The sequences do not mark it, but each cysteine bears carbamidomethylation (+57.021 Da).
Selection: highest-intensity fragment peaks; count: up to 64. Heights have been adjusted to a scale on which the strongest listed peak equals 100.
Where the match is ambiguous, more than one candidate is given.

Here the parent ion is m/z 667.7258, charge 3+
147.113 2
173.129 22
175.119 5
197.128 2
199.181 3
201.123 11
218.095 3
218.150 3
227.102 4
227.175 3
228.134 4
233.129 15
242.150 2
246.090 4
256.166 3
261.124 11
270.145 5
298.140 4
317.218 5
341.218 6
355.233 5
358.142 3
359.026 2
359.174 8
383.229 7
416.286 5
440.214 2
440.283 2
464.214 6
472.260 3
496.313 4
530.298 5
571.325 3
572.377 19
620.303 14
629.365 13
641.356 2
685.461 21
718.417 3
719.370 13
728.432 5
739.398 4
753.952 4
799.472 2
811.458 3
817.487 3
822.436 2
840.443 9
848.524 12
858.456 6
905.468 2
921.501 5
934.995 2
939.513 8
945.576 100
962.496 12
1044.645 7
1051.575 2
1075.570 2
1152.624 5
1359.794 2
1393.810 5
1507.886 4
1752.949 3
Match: SLSLLQDTVVPYIGVVVAK (confidence 99%)
Modifications: none
Elemental formula: C93H157N21O27
Monoisotopic mass: 2000.1558 Da
Bonds covered: 12 of 18
Taxon: Nematostella vectensis
Observed mass: 2000.156 Da
Order not shown by the fragments: S1-L2, S3-Q6, D7-T8, G14-V15
Peak assignments: 147.113 [y1], 173.129 [a2], 197.128 [internal VP], 199.181 [internal LL-CO], 201.123 [b2], 218.150 [y2], 227.175 [internal LL], 233.129 [internal PY-CO], 242.150 [internal LQ], 256.166 [internal GVV], 261.124 [internal PY], 270.145 [b3-H2O], 317.218 [y3], 355.233 [internal LLQ], 383.229 [b4-H2O], 416.286 [y4], 496.313 [b5-H2O], 530.298 [internal PYIGV], 572.377 [y6], 629.365 [internal PYIGVV], 685.461 [y7], 739.398 [b7-H2O], 840.443 [b8-H2O], 848.524 [y8], 858.456 [b8], 939.513 [b9-H2O], 945.576 [y9], 1044.645 [y10], 1359.794 [y13]

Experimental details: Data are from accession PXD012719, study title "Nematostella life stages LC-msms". Sample from Nematostella vectensis. The proteins underwent trypsin digestion. Spectrometer: Q Exactive. Charge deconvolution was applied to those fragments whose charge was readable.